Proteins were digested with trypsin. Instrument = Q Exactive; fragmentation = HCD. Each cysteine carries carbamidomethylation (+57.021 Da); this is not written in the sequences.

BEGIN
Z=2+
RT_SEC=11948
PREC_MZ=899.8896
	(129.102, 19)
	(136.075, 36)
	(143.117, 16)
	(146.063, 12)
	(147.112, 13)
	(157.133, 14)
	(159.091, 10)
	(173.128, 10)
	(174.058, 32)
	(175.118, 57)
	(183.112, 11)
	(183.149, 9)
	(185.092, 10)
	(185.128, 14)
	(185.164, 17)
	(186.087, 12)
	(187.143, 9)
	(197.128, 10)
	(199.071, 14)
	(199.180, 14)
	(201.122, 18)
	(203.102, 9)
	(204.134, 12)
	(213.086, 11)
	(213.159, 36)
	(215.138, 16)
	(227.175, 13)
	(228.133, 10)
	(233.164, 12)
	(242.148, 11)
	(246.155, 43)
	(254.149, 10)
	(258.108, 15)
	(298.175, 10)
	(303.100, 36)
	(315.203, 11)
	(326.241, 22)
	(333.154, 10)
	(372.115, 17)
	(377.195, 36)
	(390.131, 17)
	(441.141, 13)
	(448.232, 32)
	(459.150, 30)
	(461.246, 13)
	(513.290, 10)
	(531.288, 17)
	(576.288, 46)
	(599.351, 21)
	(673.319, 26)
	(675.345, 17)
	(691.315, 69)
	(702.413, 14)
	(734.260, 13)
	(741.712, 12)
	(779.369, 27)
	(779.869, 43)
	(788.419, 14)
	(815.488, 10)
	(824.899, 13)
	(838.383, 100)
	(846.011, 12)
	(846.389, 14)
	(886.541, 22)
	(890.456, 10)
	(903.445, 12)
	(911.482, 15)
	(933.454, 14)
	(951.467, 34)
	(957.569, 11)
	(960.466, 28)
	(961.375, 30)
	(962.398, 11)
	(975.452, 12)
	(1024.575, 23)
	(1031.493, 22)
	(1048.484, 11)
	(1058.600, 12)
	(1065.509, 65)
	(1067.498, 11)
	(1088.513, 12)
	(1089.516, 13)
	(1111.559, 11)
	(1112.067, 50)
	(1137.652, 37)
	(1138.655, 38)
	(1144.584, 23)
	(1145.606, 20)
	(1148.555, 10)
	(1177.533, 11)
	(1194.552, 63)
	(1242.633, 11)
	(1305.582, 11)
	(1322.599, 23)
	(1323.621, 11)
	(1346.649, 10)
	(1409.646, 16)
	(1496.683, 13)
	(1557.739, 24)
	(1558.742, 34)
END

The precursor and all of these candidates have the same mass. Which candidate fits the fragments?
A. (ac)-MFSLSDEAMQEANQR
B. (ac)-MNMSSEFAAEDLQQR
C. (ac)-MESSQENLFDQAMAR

Candidate C. The number of matched b and y ions is 2 for A, 2 for B and 17 for C.

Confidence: near certain, 99%
Peaks accounted for:
a1	146.063
b1	174.058
y1	175.118
internal NL	228.133
y2	246.155
internal QE	258.108
b2	303.100
y3	377.195
b3	390.131
y4	448.232
b4-H2O	459.150
y5	576.288
y6	691.315
b6	734.260
y7	838.383
y8-H2O	933.454
y8	951.467
y9-NH3	1048.484
y9	1065.509
y10-NH3	1177.533
y10	1194.552
y11-NH3	1305.582
y11	1322.599
y12	1409.646
y13	1496.683